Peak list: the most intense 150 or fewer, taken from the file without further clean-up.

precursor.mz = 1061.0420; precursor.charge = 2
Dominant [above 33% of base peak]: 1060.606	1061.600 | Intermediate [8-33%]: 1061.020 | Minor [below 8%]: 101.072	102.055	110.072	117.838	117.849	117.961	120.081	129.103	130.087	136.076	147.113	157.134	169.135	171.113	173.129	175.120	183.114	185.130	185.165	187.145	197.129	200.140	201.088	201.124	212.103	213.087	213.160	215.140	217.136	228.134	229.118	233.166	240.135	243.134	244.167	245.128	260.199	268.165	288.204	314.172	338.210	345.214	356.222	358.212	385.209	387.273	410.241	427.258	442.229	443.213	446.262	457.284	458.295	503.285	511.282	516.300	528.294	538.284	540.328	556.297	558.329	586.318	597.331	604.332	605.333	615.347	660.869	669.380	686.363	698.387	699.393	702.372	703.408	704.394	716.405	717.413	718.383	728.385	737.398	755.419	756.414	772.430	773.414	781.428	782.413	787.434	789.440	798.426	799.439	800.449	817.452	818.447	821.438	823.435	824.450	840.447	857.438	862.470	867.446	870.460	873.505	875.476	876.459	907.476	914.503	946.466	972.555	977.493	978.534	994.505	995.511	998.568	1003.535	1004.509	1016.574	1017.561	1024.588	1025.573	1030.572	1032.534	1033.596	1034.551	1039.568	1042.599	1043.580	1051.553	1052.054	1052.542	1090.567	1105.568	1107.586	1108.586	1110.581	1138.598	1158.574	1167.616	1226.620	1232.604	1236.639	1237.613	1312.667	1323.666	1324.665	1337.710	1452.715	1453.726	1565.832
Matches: {"EILAEIESELSNNYEVLR": 0.99}
Elemental formula: C92H149N23O34
Precursor error: +2.7 ppm
Share of listed intensity explained: 12%
Backbone bonds with an ion: 13 of 17
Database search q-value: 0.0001
Species: Methanococcus maripaludis
Assignments: y1 at 175.120 | y2 at 288.204 | y3 at 387.273 | y7 at 907.476 | y8 at 994.505 | y9 at 1107.586 | y10 at 1236.639 | y11 at 1323.666 | y12 at 1452.715 | b2 at 243.134 | b3 at 356.222 | b4 at 427.258 | b5 at 556.297 | b6 at 669.380 | b7 at 798.426 | y8-NH3 at 977.493 | y9-NH3 at 1090.567 | b3-H2O at 338.210 | b5-H2O at 538.284 | b8-H2O at 867.446 | a1 at 102.055 | a2 at 215.140 | p-NH3++ at 1052.542 | internal LAE at 314.172 | internal AEIE at 443.213 | Imm-Y at 136.076 | y8 isotope at 995.511 | y9 isotope at 1108.586 | y11 isotope at 1324.665 | y12 isotope at 1453.726

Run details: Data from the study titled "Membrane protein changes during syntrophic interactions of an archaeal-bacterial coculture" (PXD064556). Species listed for the study: Nitratidesulfovibrio vulgaris str. Hildenborough and Methanococcus maripaludis S2. Recorded for this sample: treatment: monoculture; material: whole cells; medium: CCMA medium, anaerobic, 37 °C; time: stationary phase. The sample was digested using trypsin. Mass spectrometer Orbitrap Exploris 480, fragmentation HCD.